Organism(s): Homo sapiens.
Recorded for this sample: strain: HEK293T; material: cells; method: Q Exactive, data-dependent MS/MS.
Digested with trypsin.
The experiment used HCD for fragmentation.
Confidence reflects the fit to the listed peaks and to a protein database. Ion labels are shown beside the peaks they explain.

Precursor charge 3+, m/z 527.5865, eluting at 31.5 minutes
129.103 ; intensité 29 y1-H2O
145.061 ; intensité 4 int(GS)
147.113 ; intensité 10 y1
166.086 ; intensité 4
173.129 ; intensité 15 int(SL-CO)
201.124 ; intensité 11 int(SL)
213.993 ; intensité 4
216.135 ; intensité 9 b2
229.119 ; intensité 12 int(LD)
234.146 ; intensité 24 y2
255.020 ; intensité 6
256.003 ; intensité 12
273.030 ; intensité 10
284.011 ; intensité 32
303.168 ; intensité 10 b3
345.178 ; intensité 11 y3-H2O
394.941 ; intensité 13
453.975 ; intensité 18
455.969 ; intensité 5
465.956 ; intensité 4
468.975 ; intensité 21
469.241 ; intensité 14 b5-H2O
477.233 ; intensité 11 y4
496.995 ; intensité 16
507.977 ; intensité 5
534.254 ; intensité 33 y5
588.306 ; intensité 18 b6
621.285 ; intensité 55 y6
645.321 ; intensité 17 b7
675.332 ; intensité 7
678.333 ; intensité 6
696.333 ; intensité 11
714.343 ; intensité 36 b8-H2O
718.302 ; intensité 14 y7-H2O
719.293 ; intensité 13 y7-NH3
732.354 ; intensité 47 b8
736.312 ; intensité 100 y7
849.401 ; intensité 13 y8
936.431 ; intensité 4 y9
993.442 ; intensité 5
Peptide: KSSPSTGSLDSGNESK (0.99)
Molecular formula: C62H105N19O29 | Precursor error: +3.2 ppm | Explained intensity: 74% | Backbone bonds with an ion: 11 of 15 | Protein: Arf-GAP with coiled-coil, ANK repeat and PH domain-containing protein 2 (ACAP2, Q15057) | Residues: 377-392 | Organism: Homo sapiens | Order taken from the database: K1-S2, P4-T6, N13-E14